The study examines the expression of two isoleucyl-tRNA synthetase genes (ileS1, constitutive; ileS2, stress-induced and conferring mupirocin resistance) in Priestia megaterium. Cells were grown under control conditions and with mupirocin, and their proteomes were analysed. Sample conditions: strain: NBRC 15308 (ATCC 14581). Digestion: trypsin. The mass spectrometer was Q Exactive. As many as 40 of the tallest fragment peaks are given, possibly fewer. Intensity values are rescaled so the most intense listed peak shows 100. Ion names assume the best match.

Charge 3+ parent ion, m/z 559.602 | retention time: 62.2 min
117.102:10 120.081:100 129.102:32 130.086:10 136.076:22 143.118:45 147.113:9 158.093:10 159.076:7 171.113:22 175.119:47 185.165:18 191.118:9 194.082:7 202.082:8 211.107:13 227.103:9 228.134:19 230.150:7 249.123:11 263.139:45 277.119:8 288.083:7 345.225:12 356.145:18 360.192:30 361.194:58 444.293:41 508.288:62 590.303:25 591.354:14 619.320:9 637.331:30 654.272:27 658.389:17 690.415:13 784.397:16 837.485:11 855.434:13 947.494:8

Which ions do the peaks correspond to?
y1 at 175.119 | y3 at 345.225 | y4 at 508.288 | y5 at 637.331 | y6 at 784.397 | y7 at 855.434 | b6 at 654.272 | y1-NH3 at 158.093 | y5-H2O at 619.320 | PEE internal at 356.145 | immonium F at 120.081 | immonium Y at 136.076

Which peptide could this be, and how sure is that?
SPNPEEPAAFEYAVR
Chance of being right: 99%
Also possible: -